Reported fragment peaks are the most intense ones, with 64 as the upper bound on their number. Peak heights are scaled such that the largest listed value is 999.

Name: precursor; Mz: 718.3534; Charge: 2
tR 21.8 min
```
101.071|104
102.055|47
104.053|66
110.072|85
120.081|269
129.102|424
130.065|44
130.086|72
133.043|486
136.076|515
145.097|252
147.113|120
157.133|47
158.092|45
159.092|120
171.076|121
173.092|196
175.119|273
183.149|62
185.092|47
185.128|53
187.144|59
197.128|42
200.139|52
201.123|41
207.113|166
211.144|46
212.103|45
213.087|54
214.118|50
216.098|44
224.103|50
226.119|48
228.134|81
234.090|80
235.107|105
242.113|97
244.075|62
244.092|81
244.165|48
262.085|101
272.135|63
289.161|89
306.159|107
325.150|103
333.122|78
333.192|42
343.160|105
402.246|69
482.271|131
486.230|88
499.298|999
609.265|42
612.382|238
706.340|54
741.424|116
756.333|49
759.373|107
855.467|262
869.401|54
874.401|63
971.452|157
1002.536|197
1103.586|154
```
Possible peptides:
  TAC(cam)TFNEIPLNR (0.99)
Mods: carbamidomethylation on C3
Chemical formula: C61H98N18O20S
Mass error: -0.2 ppm
Share of listed intensity explained: 56%
Cleavages seen: 10 of 11
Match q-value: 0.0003
Precursor neutral mass: 1434.692 Da
Peak assignments: y4 at 499.298, C(cam) immonium at 133.043, y1 at 175.119, F immonium at 120.081, y7 at 855.467, a2 at 145.097, y5 at 612.382, y8 at 1002.536, b2 at 173.092, y9 at 1103.586, y4-NH3 at 482.271, y6 at 741.424, internal-C(cam)T at 262.085, y2 at 289.161, internal-NE at 244.092, internal-LN at 228.134, internal-C(cam)T-CO at 234.090, b3 at 333.122, y3 at 402.246, y2-NH3 at 272.135, internal-IP-CO at 183.149, internal-C(cam)T-H2O at 244.075, internal-LN-CO at 200.139, E immonium at 102.055, internal-IP at 211.144, y1-NH3 at 158.092, internal-NE-CO at 216.098

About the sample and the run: Proteins were cut into peptides with trypsin. Tandem mass spectra were obtained on Q Exactive by means of HCD fragmentation.